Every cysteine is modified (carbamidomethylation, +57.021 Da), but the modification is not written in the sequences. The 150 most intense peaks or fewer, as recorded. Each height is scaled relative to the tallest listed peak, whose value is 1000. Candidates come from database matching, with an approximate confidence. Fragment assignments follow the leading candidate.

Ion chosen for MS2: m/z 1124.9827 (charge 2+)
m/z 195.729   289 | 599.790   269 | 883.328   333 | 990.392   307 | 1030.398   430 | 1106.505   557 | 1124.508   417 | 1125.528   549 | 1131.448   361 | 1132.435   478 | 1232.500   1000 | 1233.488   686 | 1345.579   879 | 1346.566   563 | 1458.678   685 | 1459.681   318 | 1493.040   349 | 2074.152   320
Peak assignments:
1232.50	y10
1345.58	y11
1458.68	y12
1030.40	y8
1131.45	y9
883.33	y7
1459.68	y12 13C
Likeliest peptide: ESQNTCALLTTFNECDMSK (confidence 0.90)
Mods: only the fixed ones; Formula: C90H145N25O36S3; Monoisotopic mass: 2247.9446 Da; Precursor error: +2.8 ppm; Explained intensity: 46%; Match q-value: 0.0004

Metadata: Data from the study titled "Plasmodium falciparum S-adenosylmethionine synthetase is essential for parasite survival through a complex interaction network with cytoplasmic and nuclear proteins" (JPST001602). Sample conditions: organism: Plasmodium falciparum; strain: NF54; extract: streptavidin pull-down of biotinylated proteins; method: nanoLC-MS/MS Orbitrap Exploris 480 DDA positive mode. The protease used was trypsin. Tandem mass spectra were obtained by HCD.